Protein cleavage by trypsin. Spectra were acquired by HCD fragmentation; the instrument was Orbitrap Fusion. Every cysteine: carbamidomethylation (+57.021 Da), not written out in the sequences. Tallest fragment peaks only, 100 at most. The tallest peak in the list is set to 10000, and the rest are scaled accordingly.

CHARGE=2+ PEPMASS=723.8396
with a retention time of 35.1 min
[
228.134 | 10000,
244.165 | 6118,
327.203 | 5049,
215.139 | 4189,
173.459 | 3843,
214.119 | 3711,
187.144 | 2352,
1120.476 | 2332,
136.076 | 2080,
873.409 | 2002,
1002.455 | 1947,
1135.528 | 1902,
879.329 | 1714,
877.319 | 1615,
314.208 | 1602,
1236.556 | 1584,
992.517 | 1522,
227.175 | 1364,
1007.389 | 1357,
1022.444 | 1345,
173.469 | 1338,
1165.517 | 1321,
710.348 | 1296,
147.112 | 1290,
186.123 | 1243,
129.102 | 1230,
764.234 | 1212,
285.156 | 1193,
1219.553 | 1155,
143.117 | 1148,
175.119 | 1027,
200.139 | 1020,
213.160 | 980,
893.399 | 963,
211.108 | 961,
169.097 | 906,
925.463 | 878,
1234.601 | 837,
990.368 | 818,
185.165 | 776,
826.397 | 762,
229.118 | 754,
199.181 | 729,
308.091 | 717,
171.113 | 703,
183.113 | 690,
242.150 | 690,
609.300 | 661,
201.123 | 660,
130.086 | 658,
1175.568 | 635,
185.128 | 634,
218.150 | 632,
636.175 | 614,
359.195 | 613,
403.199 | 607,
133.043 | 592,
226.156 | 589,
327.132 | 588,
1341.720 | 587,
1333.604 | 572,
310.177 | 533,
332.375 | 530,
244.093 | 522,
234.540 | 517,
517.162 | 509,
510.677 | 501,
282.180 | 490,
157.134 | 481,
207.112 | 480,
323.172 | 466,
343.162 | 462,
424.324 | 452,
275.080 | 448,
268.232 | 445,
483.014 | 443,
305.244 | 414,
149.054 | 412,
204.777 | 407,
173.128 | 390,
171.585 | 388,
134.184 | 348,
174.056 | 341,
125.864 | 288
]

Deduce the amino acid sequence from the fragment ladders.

With m/z 723.8396 and charge 2+, the precursor has a neutral mass of 1445.665 Da.

From the C-terminus, the y series, with water plus one proton (19.018) as its origin:
y1 147.112: +128.094 = K
y2 244.165: +97.053 = P
y3 359.195: +115.030 = D
y? 879.329: +520.134 = an open gap
y? 1007.389: +128.060 = Q
y? 1120.476: +113.087 = L/I
y? 1219.553: +99.077 = V
y? 1333.604: +114.051 = N
From the last y ion to the intact peptide (MH+): 113.07 = L/I

The b ions, taken from the N-terminus, build up from a proton (1.007):
b2 228.134: +227.127 = a mass that would fit A + R, or L/I + N, or Q + V
b3 327.203: +99.069 = V

Putting the steps together: LNVLQ(520.134 Da)DPK. This is not a full sequence. L stands for leucine or isoleucine, which have the same mass.

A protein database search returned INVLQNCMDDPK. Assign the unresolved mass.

The gap of 520.134 is NC[+57.0215]MD, calculated 520.141.
The peptide's calculated mass is 1445.664 Da.

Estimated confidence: firm
Annotation: 228.13 = b2; 244.17 = y2; 327.20 = b3; 1120.48 = y9; 879.33 = y7; 1007.39 = y8; 147.11 = y1; 129.10 = y1-H2O; 1219.55 = y10; 200.14 = a2; 211.11 = b2-NH3; 990.37 = y8-NH3; 130.09 = y1-NH3; 359.20 = y3; 133.04 = C(cam) immonium; 226.16 = y2-H2O; 1333.60 = y11; 310.18 = b3-NH3